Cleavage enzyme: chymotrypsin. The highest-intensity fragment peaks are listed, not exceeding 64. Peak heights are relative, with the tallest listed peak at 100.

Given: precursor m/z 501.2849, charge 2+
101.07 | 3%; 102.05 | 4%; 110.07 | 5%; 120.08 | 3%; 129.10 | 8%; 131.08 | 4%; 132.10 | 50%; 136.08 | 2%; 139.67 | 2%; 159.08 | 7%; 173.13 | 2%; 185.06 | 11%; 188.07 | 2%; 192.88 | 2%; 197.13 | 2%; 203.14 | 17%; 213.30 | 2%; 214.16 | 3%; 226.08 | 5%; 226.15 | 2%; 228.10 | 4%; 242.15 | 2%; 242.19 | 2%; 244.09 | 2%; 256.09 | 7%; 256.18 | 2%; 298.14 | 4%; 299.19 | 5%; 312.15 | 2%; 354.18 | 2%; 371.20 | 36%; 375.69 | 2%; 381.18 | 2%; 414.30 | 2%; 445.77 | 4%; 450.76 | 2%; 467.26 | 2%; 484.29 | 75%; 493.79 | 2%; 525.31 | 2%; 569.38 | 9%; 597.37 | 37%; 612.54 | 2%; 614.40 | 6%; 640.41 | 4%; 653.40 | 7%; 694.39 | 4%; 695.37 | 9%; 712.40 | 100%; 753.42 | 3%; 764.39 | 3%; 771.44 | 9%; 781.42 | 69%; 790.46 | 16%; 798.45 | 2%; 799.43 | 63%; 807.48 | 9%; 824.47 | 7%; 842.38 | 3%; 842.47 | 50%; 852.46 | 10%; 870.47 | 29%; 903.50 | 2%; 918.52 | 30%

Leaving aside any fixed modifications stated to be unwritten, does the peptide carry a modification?
No modifications to list.

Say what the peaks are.
y1 +L 132.10
y2 +A 203.14
b2 +RV 256.18
b3 +D 371.20
b4 +I 484.29
b5 +L 597.37
b5++ 299.19
b6 +D 712.40
b7 +S 799.43
b8 +A 870.47
b3-NH3 354.18
b4-NH3 467.26
b6-H2O 694.39
b6-NH3 695.37
b7-H2O 781.42
b8-H2O 852.46
a5 569.38
a7 771.44
a8 842.47
int. SA-CO 131.08
int. SA 159.08

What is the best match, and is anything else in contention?
RVDILDSAL [almost certain, 99%]

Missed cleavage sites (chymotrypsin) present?
The enzyme failed to cut after L5, giving a count of 1.

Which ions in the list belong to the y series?
y1 and y2.